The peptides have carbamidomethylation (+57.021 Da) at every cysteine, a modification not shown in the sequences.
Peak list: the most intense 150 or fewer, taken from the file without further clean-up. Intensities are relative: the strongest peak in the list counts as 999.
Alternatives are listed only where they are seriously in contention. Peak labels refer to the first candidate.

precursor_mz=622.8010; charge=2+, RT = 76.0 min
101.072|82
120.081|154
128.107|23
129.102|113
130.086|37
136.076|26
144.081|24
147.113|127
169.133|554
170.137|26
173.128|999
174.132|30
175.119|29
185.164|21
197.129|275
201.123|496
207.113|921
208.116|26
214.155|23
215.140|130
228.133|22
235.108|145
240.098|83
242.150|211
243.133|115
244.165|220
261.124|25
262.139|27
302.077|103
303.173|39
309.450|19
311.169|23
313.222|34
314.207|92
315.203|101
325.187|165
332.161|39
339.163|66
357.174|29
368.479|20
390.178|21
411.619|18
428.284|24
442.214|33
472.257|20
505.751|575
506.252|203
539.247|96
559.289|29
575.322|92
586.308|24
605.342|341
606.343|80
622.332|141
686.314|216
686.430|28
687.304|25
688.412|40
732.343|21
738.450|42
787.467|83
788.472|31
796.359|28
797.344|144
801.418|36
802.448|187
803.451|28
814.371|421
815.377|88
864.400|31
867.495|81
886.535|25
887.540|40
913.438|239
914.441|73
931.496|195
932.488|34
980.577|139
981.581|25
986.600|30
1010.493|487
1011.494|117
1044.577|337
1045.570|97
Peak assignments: y1 = 147.113; y2 = 262.139; y4 = 539.247; y5 = 686.314; y6 = 814.371; y7 = 913.438; y8 = 1010.493; y8++ = 505.751; b2 = 235.108; b3 = 332.161; b5 = 559.289; y1-H2O = 129.102; y1-NH3 = 130.086; y6-H2O = 796.359; y6-NH3 = 797.344; a2 = 207.113; PVQ internal = 325.187; QFN internal = 390.178; FPVQ internal = 472.257; immonium Q = 101.072; immonium F = 120.081; immonium Y = 136.076; a2 isotope = 208.116; y8++ isotope = 506.252; y6 isotope = 815.377; y7 isotope = 914.441; y8 isotope = 1011.494
Best hit: SFPVQFNYDK
Reliability: confident, 99%
Not ruled out: none found
Mods: none | Precursor mass error: +0.1 ppm | Bonds covered: 7 of 9 | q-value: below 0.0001 | Residues the ladder does not order: S1-F2, N7-Y8

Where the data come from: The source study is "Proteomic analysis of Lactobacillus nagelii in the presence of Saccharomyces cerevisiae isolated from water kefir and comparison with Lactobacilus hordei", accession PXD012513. Proteolytic enzyme: trypsin. Fragmentation: HCD; instrument: Q Exactive HF.